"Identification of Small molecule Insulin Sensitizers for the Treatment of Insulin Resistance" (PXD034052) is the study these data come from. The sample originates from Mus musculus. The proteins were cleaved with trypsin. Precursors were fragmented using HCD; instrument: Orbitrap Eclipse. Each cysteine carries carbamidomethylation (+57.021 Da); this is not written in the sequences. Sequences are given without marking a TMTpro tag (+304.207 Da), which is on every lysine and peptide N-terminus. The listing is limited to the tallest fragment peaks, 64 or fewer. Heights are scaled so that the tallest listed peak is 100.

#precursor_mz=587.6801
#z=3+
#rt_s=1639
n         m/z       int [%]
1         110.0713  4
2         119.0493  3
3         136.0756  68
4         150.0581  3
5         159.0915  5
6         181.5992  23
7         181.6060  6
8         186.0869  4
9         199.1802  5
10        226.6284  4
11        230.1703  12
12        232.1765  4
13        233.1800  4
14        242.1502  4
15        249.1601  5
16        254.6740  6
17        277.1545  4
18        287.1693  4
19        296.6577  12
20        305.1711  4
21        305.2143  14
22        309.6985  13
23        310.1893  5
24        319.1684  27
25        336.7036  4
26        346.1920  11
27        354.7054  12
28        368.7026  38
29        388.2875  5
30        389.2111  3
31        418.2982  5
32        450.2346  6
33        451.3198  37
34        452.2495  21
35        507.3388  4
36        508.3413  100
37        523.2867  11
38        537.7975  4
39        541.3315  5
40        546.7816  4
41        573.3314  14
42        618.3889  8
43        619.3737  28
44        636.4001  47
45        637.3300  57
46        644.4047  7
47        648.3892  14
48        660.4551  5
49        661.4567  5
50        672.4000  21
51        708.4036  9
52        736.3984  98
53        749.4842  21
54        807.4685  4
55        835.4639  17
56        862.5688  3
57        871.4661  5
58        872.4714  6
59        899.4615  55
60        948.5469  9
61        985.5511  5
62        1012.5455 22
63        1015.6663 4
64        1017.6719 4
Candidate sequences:
1. M[Oxidation]ANVYLIQGK, probability 99%
Calculated monoisotopic mass: 1760.0152 Da
Mass error: +1.9 ppm
Matched intensity: 71%
Bonds covered: 9 of 9
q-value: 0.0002
Source protein: Procollagen-lysine,2-oxoglutarate 5-dioxygenase 2 (Plod2, Q9R0B9)
Cleavage: one end was not made by the enzyme
Order taken from the database: none
Ion assignments:
136.0756,immonium Y
186.0869,internal AN
242.1502,internal IQ
249.1601,internal YL-28
254.6740,y2^2
277.1545,internal YL
305.2143,cleaved tag
310.1893,y3-17^2
451.3198,y1
452.2495,b1
508.3413,y2
523.2867,b2
573.3314,b3-64
618.3889,y3-18
619.3737,y3-17
636.4001,y3
637.3300,b3
672.4000,b4-64
708.4036,a4
736.3984,b4
749.4842,y4
835.4639,b5-64
862.5688,y5
871.4661,a5
872.4714,a5 iso1
899.4615,b5
948.5469,b6-64
1012.5455,b6